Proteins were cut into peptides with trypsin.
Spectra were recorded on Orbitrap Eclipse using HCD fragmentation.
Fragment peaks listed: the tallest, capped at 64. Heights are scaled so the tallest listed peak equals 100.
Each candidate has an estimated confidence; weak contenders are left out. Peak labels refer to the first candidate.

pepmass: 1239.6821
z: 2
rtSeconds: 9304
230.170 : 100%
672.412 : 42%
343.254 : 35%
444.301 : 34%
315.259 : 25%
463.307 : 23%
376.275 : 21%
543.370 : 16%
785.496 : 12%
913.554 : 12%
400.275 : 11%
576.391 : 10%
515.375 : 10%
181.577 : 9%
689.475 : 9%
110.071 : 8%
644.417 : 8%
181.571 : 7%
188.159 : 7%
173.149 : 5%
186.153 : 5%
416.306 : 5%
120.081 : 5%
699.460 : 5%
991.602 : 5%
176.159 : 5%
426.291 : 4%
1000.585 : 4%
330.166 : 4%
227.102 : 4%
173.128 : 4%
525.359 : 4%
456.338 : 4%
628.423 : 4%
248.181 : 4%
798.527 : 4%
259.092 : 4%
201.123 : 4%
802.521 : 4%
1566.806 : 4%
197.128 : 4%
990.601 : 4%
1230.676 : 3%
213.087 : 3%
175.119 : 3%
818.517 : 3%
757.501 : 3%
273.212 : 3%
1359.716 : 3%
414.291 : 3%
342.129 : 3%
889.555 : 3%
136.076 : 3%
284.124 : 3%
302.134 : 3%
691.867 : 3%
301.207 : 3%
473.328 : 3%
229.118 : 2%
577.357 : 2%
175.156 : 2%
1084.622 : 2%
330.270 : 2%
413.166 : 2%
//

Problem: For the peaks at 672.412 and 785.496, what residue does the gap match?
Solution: A gap of 113.084 fits leucine or isoleucine (L/I), residue mass 113.084.

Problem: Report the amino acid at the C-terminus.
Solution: Lysine, symbol K.

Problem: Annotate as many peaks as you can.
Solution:
376.275 → y1
463.307 → y2
576.391 → y3
689.475 → y4
818.517 → y5
889.555 → y6
990.601 → y7
343.254 → b1
444.301 → b2
543.370 → b3
672.412 → b4
785.496 → b5
913.554 → b6
1000.585 → b7
1230.676 → b9
1359.716 → b10
426.291 → b2-H2O
525.359 → b3-H2O
315.259 → a1
416.306 → a2
515.375 → a3
644.417 → a4
757.501 → a5
173.128 → internal TV-CO
201.123 → internal TV
229.118 → internal VE
259.092 → internal EE
284.124 → internal ETA-H2O
302.134 → internal ETA
330.166 → internal TVE
230.170 → whole tag

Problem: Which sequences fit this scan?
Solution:
1) [TMT6plex]-ITVELQSTEEETAELLSK[TMT6plex] [secure]